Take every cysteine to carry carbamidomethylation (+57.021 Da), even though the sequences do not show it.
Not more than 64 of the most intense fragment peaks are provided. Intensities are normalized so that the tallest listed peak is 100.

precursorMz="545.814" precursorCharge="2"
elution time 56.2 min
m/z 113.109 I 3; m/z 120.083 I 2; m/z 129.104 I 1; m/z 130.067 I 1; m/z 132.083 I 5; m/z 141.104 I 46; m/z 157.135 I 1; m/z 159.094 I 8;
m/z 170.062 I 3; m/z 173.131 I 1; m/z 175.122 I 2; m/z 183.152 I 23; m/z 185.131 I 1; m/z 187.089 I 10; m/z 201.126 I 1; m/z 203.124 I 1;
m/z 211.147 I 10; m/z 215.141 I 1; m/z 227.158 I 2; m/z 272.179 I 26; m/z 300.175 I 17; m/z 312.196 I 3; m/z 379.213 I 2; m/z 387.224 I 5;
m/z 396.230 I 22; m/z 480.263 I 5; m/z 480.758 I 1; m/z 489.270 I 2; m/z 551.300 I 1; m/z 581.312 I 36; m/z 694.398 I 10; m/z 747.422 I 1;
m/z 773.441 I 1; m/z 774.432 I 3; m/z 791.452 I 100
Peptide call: IWPITTFGR
Match confidence: 99%
Lower-ranked matches: none found
Modified residues: none | Backbone bonds with an ion: 7 of 8 | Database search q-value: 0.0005 | Source protein: Signal peptidase I (lepB, A0A2R8A1E7) | Protein's organism: Carnobacterium divergens
Ions assigned:
m/z 113.109 I 3 (unassigned); m/z 120.083 I 2 (Imm-F); m/z 129.104 I 1 (unassigned); m/z 130.067 I 1 (unassigned); m/z 132.083 I 5 (unassigned); m/z 141.104 I 46 (unassigned); m/z 157.135 I 1 (unassigned); m/z 159.094 I 8 (Imm-W);
m/z 170.062 I 3 (unassigned); m/z 173.131 I 1 (unassigned); m/z 175.122 I 2 (y1); m/z 183.152 I 23 (internal PI-CO); m/z 185.131 I 1 (unassigned); m/z 187.089 I 10 (unassigned); m/z 201.126 I 1 (unassigned); m/z 203.124 I 1 (unassigned);
m/z 211.147 I 10 (internal PI); m/z 215.141 I 1 (internal IT); m/z 227.158 I 2 (unassigned); m/z 272.179 I 26 (a2); m/z 300.175 I 17 (b2); m/z 312.196 I 3 (internal PIT); m/z 379.213 I 2 (y3); m/z 387.224 I 5 (y7-H2O(2+));
m/z 396.230 I 22 (y7(2+)); m/z 480.263 I 5 (y4); m/z 480.758 I 1 (y8-NH3(2+)); m/z 489.270 I 2 (y8(2+)); m/z 551.300 I 1 (unassigned); m/z 581.312 I 36 (y5); m/z 694.398 I 10 (y6); m/z 747.422 I 1 (unassigned);
m/z 773.441 I 1 (y7-H2O); m/z 774.432 I 3 (y7-NH3); m/z 791.452 I 100 (y7)

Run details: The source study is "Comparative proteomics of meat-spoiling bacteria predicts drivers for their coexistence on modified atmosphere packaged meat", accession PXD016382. Conditions of this sample: material: bacterial cells; medium: meat simulation medium; time: exponential growth phase. Enzyme: trypsin. These are HCD spectra acquired on Q Exactive HF-X.